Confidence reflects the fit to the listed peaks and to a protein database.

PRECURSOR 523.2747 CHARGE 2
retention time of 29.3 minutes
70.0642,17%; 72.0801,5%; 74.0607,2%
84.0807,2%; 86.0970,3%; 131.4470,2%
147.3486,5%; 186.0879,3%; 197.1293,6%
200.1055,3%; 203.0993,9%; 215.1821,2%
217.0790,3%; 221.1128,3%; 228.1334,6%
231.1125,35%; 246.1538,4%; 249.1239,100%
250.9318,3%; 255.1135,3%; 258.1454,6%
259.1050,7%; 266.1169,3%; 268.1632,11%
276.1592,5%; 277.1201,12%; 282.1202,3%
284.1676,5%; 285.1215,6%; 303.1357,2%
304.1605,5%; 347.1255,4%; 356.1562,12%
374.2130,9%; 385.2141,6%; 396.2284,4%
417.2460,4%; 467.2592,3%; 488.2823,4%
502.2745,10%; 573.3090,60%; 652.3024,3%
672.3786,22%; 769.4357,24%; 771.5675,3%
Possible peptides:
* EFPVAQQAR - 0.99
Modifications: none
Formula: C46H72N14O14
Calculated mass: 1044.5352 Da
Error: -0.4 ppm
Cleavages seen: 6 of 8
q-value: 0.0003
Protein match: Apolipoprotein C-III (APOC3, A0ABI7YC48)
Residues: 100-108
Organism: Felis catus
Order taken from the database: E1-F2, A8-R9
Peaks accounted for: a2 at 249.1239; y5 at 573.3090; y7 at 769.4357; y6 at 672.3786; imm. P at 70.0642; b3-H2O at 356.1562; b2 at 277.1201; PVA internal at 268.1632; y4 at 502.2745; y3 at 374.2130; b2-H2O at 259.1050; PV internal at 197.1293; y7^2 at 385.2141; imm. V at 72.0801; y2 at 246.1538

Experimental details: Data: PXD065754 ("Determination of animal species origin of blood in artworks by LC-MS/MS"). Conditions of this sample: extract: tryptic peptide digest. Proteins were digested with trypsin. Data acquired on timsTOF HT.